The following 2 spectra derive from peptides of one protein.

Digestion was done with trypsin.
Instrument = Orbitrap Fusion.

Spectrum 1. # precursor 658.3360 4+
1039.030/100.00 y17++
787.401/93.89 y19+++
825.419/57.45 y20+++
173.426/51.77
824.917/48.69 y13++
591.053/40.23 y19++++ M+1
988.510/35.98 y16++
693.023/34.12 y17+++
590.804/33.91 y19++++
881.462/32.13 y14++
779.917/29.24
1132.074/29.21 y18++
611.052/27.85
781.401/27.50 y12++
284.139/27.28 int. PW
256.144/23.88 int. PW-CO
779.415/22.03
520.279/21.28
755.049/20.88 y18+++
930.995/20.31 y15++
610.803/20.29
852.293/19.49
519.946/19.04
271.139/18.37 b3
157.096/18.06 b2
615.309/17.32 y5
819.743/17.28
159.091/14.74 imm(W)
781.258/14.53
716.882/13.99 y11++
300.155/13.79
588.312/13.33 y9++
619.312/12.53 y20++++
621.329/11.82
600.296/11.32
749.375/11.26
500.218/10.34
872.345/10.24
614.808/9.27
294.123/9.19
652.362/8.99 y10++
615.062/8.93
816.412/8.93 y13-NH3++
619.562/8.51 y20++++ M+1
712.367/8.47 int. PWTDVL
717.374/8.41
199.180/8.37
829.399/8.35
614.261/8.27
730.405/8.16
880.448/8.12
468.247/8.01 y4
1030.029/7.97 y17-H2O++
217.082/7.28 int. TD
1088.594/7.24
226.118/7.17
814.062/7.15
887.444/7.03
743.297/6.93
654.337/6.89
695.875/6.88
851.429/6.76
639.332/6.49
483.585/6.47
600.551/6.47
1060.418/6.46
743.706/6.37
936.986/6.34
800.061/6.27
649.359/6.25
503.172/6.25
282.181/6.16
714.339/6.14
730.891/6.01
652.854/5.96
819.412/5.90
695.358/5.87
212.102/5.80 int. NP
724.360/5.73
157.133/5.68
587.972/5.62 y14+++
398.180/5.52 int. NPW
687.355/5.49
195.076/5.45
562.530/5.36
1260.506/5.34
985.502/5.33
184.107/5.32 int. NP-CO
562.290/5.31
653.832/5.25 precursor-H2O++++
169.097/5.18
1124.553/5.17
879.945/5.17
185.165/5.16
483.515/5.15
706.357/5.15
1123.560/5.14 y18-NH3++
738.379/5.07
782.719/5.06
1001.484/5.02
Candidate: GVNPWTDVLSEEKYRQLFGYTK (firm)

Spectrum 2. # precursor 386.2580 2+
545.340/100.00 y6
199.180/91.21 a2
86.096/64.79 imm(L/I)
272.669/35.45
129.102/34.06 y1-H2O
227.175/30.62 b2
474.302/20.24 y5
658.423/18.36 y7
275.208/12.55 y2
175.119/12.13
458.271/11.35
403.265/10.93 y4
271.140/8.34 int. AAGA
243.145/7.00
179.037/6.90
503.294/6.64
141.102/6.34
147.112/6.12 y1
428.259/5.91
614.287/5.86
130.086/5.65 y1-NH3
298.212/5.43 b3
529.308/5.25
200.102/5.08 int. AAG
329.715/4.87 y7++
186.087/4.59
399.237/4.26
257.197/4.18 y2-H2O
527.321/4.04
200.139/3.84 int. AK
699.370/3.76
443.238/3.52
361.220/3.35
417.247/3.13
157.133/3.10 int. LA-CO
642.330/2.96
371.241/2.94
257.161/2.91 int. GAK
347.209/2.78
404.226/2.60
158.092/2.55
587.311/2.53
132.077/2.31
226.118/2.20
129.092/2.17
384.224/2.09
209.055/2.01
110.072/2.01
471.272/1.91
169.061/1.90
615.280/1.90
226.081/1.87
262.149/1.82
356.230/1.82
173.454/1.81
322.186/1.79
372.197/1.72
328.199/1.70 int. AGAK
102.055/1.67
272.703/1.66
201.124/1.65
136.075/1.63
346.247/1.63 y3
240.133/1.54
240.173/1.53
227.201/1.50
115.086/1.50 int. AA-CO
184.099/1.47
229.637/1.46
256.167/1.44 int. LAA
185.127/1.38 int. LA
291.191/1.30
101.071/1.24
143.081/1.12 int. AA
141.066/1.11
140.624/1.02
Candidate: LLAAGAKK (firm)

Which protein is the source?
Coenzyme F420:L-glutamate ligase-like domain-containing protein (CLOSTASPAR_02676, C0D094, [Clostridium] asparagiforme).

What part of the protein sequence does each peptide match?
GVNPWTDVLSEEKYRQLFGYTK (135-156), LLAAGAKK (212-219).

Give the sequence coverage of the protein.
8% (30 of 399 residues).